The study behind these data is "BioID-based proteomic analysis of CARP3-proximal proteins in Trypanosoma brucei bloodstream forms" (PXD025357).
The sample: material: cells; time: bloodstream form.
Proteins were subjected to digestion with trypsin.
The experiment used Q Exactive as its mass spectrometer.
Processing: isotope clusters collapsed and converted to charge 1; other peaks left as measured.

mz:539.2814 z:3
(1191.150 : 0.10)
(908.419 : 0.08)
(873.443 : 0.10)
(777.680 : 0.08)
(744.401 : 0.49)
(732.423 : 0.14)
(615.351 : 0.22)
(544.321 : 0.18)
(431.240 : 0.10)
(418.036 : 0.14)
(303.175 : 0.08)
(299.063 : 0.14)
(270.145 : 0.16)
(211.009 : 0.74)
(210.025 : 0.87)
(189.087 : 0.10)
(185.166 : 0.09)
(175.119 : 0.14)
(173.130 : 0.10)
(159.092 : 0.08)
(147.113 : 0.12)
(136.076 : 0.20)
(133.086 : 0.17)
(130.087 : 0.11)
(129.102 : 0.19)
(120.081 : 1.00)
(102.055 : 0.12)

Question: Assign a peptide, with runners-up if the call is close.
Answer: TSVVDQLEEALQQR (very strong, 99%)

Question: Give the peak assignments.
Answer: 102.055 [immonium E], 175.119 [y_1], 189.087 [b_2], 270.145 [b_3-H2O], 303.175 [y_2], 431.240 [y_3], 544.321 [y_4], 615.351 [y_5], 744.401 [y_6], 873.443 [y_7]

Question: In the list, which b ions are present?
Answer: b2.

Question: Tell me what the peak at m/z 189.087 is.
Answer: The m/z 189.087 peak is b_2, meaning the first 2 residues (TS), charge 1+.

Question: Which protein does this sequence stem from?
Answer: Intraflagellar transport protein 56 homolog (PIFTC3, Q57ZL2), residues 24 to 37.